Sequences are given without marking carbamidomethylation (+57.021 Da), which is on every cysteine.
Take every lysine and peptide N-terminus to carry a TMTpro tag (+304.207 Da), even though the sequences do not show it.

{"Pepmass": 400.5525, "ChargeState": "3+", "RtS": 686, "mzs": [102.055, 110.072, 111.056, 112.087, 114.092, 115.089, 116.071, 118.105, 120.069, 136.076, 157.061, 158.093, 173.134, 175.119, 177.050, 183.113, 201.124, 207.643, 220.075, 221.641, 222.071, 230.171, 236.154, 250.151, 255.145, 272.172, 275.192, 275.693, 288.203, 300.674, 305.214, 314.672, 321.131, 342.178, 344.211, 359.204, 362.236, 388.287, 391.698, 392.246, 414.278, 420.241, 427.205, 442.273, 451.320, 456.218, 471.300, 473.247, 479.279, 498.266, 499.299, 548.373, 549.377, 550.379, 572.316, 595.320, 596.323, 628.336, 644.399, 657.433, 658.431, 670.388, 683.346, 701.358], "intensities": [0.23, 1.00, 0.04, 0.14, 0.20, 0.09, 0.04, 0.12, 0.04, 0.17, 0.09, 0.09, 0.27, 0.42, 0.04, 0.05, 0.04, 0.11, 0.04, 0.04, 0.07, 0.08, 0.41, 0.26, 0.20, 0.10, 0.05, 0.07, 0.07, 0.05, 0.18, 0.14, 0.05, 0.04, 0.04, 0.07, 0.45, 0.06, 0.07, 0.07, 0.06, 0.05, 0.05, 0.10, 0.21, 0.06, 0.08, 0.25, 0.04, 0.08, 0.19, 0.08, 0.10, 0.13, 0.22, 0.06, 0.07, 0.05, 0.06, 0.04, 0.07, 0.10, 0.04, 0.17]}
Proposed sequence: GHEVNSPR
Probability correct: 99%
Not ruled out: nothing close
Mods: only the fixed ones; Precursor mass error: -1.9 ppm; Intensity explained: 54%; Backbone bonds with an ion: 7 of 7; Precursor neutral mass: 1198.636 Da
Fragment ions:
Imm-E: 102.055
Imm-H: 110.072
Imm-R-NH3: 112.087
y1-NH3: 158.093
y1: 175.119
b2++: 250.151
y2-NH3: 255.145
y2: 272.172
intact tag: 305.214
b3++: 314.672
y3-NH3: 342.178
y3: 359.204
b1: 362.236
y4-NH3: 456.218
a2: 471.300
y4: 473.247
b2: 499.299
y5: 572.316
b3: 628.336
y6-H2O: 683.346
y6: 701.358

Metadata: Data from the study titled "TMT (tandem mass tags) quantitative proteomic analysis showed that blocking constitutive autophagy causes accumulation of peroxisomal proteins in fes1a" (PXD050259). The biological material was derived from Arabidopsis thaliana. The sample: material: seedlings; medium: MS solid medium. The protein sample was treated with trypsin for digestion. Spectra from Q Exactive HF, fragmentation method HCD.